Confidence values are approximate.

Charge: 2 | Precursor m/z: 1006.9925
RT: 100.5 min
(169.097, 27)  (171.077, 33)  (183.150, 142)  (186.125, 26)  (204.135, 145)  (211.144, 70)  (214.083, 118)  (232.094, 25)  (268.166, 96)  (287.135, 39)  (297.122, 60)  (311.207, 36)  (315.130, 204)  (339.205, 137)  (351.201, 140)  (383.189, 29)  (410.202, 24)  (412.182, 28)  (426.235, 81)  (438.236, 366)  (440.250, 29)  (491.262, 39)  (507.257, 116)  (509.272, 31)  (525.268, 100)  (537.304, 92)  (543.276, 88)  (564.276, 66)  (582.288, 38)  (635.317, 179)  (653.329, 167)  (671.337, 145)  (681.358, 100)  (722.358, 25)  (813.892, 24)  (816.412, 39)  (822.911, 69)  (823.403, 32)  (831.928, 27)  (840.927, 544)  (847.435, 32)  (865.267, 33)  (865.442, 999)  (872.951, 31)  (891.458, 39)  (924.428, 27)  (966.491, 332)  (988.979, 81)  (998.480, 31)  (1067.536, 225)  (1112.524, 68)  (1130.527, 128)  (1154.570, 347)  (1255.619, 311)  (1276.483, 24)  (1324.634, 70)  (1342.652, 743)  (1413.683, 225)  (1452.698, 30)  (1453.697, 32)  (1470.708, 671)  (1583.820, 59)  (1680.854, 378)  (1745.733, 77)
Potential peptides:
- SGSTPLGASTSTTPSGSVSFGK (99%)
Modifications: none; Elemental formula: C84H137N23O34; Error: +0.3 ppm; Precursor neutral mass: 2011.970 Da
Annotation:
internal PL-CO 183.150
y2-H2O 186.125
y2 204.135
internal PL 211.144
b3-H2O 214.083
b3 232.094
internal PLG 268.166
b4-H2O 315.130
internal PLGA 339.205
y3 351.201
b5-H2O 412.182
internal PLGAS 426.235
y4 438.236
b6-H2O 525.268
y5 537.304
b6 543.276
b7-H2O 582.288
b8-H2O 653.329
b8 671.337
y7 681.358
y18-H2O++ 831.928
y18++ 840.927
y9-H2O 847.435
y9 865.442
y19++ 891.458
y10 966.491
precursor-NH3++ 998.480
y11 1067.536
b13-H2O 1130.527
y12 1154.570
y13 1255.619
y14-H2O 1324.634
y14 1342.652
y15 1413.683
y16-H2O 1452.698
y16-H2O iso1 1453.697
y16 1470.708
y18 1680.854

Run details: Conditions of this sample: organism: Helicobacter pylori. The digesting enzyme was trypsin.